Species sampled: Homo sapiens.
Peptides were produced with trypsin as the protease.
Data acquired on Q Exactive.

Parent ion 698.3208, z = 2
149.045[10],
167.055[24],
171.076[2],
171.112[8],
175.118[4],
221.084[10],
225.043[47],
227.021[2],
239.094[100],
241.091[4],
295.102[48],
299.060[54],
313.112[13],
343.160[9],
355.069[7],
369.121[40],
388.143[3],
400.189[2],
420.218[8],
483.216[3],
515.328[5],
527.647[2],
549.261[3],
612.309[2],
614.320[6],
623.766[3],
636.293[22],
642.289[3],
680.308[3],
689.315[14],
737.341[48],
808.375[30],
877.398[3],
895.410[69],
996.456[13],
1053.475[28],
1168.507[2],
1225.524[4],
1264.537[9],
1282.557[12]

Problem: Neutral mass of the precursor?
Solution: Subtract 1.00728 from the m/z and multiply the result by 2: 1394.627 Da.

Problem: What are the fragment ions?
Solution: 175.118 -> y1, 420.218 -> y4, 549.261 -> y5, 636.293 -> y6, 737.341 -> y7, 808.375 -> y8, 895.410 -> y9, 996.456 -> y10, 1053.475 -> y11, 1168.507 -> y12, 1225.524 -> y13, 1282.557 -> y14, 171.112 -> b2, 343.160 -> b4, 877.398 -> y9-H2O, 1264.537 -> y14-H2O, 483.216 -> b6-H2O, 689.315 -> prec-H2O^2+

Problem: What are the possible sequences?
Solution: LGGN(+0.98)GTSATSESASR
Confidence: 99%
Other possibilities: none close

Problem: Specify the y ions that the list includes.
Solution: y1, y4, y5, y6, y7, y8, y9, y10, y11, y12, y13 and y14.

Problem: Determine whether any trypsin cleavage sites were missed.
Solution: The peptide contains none.

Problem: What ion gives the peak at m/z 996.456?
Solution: The identity of the m/z 996.456 peak is y10: the last 10 residues (TSATSESASR), charge 1+.

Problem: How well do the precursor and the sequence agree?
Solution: Referenced to the computed m/z of 698.3210, the error is -0.2 ppm.